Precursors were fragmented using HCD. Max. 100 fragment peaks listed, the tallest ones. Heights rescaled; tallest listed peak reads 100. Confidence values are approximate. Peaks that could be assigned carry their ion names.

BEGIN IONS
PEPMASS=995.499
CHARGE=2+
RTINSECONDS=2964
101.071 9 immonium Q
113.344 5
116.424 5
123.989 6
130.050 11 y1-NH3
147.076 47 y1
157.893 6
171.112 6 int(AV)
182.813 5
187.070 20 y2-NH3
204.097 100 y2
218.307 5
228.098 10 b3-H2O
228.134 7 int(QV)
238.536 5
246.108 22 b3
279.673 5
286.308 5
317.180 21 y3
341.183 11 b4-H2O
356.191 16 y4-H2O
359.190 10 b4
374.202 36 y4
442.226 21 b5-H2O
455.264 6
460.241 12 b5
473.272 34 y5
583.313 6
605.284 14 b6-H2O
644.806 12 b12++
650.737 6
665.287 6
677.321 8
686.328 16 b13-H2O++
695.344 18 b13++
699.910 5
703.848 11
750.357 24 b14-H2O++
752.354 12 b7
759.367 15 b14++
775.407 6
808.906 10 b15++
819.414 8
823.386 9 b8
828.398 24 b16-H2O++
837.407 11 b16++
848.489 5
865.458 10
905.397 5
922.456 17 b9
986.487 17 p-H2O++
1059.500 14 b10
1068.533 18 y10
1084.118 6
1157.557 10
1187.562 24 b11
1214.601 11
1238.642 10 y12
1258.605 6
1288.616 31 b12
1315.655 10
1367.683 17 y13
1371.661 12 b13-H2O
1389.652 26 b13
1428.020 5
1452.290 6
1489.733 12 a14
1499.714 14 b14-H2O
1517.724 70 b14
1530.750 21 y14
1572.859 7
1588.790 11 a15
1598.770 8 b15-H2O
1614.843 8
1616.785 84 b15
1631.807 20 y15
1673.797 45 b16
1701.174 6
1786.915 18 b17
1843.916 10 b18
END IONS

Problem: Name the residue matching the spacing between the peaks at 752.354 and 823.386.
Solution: Spacing 71.032 -> alanine (A), residue mass 71.037.

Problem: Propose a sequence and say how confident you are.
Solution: SGTLTYEAVHQTTQVGLGQ
Match confidence: near certain, 99%

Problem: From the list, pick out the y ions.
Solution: y1, y2, y3, y4, y5, y10, y12, y13, y14 and y15.

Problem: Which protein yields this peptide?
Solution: Succinate--CoA ligase [ADP/GDP-forming] subunit alpha, mitochondrial (SUCLG1, P53597), residues 202 to 220.